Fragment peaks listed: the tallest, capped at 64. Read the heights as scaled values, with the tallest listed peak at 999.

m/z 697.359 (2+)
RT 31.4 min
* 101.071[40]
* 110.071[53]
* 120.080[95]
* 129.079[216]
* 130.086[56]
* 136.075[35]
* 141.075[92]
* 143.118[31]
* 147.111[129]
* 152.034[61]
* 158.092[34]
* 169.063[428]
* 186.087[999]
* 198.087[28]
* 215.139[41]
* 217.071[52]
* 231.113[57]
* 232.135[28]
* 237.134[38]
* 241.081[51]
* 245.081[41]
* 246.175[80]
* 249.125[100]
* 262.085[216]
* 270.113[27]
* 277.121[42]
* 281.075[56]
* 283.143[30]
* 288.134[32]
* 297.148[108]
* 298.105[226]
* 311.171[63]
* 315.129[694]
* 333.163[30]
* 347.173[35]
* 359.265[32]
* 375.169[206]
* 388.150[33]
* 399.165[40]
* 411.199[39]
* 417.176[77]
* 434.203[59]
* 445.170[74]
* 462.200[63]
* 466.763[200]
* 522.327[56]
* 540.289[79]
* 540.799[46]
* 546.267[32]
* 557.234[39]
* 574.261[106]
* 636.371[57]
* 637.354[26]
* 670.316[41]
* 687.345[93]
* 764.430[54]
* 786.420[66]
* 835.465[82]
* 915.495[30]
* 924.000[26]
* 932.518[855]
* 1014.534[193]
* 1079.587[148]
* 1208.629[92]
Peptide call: GQEFPAQNYIVK 99%
Theoretical neutral mass: 1392.7038 Da
Share of listed intensity explained: 66%
Observed mass: 1392.703 Da
Order not shown by the fragments: G1-Q2, I10-V11
Peak labels:
imm. Q: 101.071
imm. F: 120.080
y1-NH3: 130.086
imm. Y: 136.075
y1: 147.111
a2: 158.092
b2-NH3: 169.063
b2: 186.087
b3-NH3: 298.105
b3: 315.129
y3: 359.265
internal PAQN: 411.199
a4: 434.203
b4-NH3: 445.170
b4: 462.200
y8 2+: 466.763
y4: 522.327
internal PAQNY: 574.261
y5: 636.371
internal PAQNYI: 687.345
y6: 764.430
y7: 835.465
y8-NH3: 915.495
y8: 932.518
y9: 1079.587
y10: 1208.629

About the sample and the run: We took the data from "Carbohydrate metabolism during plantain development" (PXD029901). The specimen is from Musa AAB Group. Experimental condition: material: fruit pulp; extract: phenol extraction, ammonium acetate precipitation, tryptic digest. Enzymatic digestion was performed using trypsin. Instrument: Q Exactive.